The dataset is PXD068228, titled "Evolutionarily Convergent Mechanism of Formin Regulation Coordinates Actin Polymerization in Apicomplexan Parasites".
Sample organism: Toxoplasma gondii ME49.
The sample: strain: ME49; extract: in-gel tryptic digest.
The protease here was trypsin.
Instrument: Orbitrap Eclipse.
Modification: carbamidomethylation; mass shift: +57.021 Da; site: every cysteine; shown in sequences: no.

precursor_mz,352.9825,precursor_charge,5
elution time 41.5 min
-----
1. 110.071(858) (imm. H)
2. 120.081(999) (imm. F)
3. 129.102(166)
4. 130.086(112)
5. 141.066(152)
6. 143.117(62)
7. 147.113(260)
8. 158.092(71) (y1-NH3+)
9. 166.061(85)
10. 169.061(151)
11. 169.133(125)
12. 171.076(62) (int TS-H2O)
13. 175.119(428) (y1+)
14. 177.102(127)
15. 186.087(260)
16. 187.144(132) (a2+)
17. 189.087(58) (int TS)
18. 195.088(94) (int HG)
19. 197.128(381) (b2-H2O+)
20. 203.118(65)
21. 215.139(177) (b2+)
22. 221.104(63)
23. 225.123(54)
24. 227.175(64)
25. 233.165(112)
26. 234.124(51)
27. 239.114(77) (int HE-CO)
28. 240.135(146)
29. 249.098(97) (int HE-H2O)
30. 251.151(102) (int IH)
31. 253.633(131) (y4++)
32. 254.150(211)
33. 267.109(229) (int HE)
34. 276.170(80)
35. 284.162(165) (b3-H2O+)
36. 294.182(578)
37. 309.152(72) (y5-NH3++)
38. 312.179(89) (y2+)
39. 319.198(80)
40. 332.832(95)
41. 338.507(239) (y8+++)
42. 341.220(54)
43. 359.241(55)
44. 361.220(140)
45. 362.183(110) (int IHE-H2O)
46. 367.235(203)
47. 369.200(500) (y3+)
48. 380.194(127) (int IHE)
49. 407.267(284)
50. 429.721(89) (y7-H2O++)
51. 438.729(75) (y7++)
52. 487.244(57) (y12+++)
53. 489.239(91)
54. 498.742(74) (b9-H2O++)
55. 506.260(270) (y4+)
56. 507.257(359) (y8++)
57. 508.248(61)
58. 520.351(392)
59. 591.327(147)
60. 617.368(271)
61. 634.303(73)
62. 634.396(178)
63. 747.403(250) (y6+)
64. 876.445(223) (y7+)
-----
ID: LTSEGFIHELQHGHR
Certainty: 99%
Mods: none | Chemical formula: C77H117N25O23 | Monoisotopic mass: 1759.8754 Da | Explained intensity: 57% | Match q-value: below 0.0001 | From protein: Nuclear factor NF4 (TGME49_205580, A0A125YNJ5) | Protein positions: 230-244 | Organism: Toxoplasma gondii | Residues whose order the peaks leave open: L1-T2, E4-I7, L10-Q11